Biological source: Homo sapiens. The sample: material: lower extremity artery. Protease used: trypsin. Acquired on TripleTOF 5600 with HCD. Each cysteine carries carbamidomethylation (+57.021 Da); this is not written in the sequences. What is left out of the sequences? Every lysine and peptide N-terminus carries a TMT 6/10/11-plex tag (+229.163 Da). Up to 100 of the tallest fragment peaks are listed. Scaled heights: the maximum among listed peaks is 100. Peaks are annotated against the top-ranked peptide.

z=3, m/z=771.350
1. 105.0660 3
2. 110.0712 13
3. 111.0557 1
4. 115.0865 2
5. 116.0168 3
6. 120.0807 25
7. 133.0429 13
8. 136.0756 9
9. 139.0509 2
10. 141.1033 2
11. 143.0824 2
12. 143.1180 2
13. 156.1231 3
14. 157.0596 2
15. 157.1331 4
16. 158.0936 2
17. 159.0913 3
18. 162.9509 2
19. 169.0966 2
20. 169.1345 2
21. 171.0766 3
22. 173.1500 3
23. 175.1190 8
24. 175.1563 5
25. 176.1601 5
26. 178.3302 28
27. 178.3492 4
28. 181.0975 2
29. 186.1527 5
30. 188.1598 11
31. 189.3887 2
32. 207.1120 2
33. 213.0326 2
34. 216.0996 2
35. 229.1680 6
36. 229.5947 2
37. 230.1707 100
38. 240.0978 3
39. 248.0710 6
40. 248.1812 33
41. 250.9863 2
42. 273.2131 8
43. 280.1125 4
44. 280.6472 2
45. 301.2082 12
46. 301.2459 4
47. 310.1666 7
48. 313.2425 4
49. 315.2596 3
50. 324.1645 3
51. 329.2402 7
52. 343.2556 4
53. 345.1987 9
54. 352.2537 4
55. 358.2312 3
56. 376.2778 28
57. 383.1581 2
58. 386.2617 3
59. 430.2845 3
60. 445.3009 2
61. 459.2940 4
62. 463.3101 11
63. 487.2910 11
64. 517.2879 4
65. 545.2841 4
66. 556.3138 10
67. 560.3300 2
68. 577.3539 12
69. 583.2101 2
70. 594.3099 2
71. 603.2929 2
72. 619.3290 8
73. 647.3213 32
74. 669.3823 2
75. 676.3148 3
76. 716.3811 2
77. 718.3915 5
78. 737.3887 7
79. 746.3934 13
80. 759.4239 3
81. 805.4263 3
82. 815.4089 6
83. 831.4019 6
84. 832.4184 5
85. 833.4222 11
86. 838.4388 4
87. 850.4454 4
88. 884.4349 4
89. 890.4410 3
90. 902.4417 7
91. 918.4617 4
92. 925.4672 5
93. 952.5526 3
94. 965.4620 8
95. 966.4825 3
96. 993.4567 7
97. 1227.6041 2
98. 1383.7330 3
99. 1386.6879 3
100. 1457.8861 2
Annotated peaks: y(1) (376.2778), y(2) (463.3101), y(3) (577.3539), y(4) (737.3887), y(5) (838.4388), y(6) (925.4672), b(1) (301.2082), b(2) (487.2910), b(3) (647.3213), b(4) (746.3934), b(5) (833.4222), b(6) (993.4567), y(2)-18 (445.3009), y(3)-17 (560.3300), b(5)-18 (815.4089), a(1) (273.2131), a(2) (459.2940), a(3) (619.3290), a(4) (718.3915), a(5) (805.4263), a(6) (965.4620), imm. F (120.0807), imm. C(cam) (133.0429), imm. W (159.0913), cleaved tag (230.1707)
Candidate: AWCVSCFSCSTCNSK [99%]
Modifications: only the fixed ones
Molecular formula: C90[13C]8H152N24[15N]2O30S4
Monoisotopic mass: 2311.0260 Da
Matched intensity: 50%
Cleavages seen: 12 of 14
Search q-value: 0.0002
From protein: LIM and senescent cell antigen-like-containing domain protein 2 (LIMS2, Q7Z4I7)
Residues: 275-289
Species: Homo sapiens
Precursor neutral mass: 2311.028 Da
Residues the ladder does not order: F7-C9